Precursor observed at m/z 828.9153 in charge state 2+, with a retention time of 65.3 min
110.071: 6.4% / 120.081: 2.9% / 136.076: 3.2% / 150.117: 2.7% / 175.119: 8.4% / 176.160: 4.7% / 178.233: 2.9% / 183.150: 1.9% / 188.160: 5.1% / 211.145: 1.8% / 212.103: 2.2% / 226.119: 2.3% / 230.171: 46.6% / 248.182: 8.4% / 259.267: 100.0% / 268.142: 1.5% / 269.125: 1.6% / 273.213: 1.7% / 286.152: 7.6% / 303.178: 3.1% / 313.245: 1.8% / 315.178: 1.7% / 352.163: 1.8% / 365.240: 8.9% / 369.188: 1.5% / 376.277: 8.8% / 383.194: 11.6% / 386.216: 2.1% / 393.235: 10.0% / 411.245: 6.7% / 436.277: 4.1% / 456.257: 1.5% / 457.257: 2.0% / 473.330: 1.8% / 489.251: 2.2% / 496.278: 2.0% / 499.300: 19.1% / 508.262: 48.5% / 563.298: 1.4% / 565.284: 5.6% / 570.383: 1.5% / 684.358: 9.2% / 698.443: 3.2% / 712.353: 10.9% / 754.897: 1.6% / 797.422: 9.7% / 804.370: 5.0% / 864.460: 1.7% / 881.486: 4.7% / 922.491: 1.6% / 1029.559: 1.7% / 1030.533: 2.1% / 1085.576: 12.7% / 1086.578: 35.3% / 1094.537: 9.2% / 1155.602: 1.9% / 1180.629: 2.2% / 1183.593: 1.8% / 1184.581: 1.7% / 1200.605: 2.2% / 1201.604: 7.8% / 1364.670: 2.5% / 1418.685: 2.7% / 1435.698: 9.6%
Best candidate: (+229.16)-YN(+0.98)GFPLGDIM(+15.99)QR, probability 0.99
Modifications: a TMT 6/10/11-plex tag on the N-terminus, deamidation on N2 and oxidation on M10 | Chemical formula: C71[13C]4H114N17[15N]O22S | Monoisotopic mass: 1655.8180 Da | Share of listed intensity explained: 46% | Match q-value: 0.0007 | Protein's organism: Bacillus subtilis | Residues the ladder does not order: P5-L6, G7-D8, I9-M10
Annotated peaks: b2 = 508.262; tag ion = 230.171; y4-CH4SO = 499.300; y10-CH4SO = 1085.576; internal PLGD = 383.194; b4 = 712.353; b1 = 393.235; b8 = 1094.537; a4 = 684.358; a1 = 365.240; y1 = 175.119; y2-NH3 = 286.152; b3 = 565.284; y8-CH4SO = 881.486; imm(Y) = 136.076; y2 = 303.178; imm(F) = 120.081; y11-CH4SO = 1200.605; y3-CH4SO = 386.216; internal PLGDI = 496.278; b6 = 922.491; y4 = 563.298

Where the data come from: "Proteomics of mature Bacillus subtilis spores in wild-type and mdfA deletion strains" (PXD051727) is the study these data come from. The sample was taken from Bacillus subtilis PY79. Sample conditions: strain: PY79; material: mature spores; extract: high pH reversed-phase peptide fraction; fraction: 4. The proteins had been digested by trypsin. Recorded on Orbitrap Fusion.